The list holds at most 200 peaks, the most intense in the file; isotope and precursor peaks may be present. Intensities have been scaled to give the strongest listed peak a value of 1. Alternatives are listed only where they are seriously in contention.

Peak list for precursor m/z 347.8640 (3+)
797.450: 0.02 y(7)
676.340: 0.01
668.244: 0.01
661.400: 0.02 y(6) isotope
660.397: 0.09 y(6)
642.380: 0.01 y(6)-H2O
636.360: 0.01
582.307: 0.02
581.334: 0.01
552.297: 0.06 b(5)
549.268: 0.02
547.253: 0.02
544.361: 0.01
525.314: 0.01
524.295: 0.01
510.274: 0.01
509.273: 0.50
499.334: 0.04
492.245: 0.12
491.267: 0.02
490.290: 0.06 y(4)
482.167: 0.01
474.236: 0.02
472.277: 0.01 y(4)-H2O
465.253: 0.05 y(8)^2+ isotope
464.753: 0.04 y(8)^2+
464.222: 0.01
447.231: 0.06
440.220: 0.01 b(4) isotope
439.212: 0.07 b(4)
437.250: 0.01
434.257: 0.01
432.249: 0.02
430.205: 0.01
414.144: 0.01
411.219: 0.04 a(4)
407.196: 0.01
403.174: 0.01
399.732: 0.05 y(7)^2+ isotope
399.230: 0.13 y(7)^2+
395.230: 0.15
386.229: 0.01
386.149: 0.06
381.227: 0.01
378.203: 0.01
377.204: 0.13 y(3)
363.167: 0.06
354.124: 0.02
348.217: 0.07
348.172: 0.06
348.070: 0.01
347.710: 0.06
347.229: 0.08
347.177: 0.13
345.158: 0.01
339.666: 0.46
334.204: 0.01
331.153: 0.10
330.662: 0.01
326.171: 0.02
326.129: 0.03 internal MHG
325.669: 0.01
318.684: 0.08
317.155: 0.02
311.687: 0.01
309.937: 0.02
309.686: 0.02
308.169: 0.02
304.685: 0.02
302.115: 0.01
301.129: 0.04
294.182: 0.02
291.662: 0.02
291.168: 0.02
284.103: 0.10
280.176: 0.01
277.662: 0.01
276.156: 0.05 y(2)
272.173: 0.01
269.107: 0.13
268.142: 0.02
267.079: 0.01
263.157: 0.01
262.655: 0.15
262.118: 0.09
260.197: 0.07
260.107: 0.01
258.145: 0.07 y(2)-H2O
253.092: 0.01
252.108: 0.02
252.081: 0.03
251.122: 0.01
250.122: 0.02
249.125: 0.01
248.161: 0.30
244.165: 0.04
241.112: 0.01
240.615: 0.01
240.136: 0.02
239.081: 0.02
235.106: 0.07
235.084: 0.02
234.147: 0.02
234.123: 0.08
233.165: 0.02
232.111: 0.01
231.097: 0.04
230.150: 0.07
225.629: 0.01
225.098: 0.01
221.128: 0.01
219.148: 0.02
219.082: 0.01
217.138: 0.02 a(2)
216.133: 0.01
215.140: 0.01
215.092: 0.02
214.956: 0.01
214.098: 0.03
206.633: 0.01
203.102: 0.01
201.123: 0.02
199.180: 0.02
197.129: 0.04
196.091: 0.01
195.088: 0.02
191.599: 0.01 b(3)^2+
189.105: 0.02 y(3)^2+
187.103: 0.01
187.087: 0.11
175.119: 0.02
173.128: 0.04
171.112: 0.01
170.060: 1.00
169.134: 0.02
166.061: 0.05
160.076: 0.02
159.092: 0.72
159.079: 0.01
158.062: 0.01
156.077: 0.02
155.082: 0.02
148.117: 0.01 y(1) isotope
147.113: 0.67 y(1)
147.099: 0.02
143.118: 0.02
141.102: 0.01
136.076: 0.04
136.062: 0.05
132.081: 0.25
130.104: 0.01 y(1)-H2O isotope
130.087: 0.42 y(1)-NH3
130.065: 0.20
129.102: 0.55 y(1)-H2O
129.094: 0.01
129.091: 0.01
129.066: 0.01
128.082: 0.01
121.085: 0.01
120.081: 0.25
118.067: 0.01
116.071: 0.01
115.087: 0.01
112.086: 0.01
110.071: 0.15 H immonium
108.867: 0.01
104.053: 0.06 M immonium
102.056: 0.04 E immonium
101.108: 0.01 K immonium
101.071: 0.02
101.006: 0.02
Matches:
1. LMHGILTEK (prob. 99%)
Modifications: none; Calculated mass: 1040.5689 Da; Explained intensity: 28%; Bond coverage: 8 of 8; From protein: Estradiol 17-beta-dehydrogenase 11 (Hsd17b11, Q9EQ06); Specificity: one end was not made by the enzyme

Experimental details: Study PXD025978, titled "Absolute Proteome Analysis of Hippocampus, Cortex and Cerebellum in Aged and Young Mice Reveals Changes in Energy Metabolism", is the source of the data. Sampled organism(s): Mus musculus. Proteolysis: trypsin. Spectra from Q Exactive HF, fragmentation method HCD.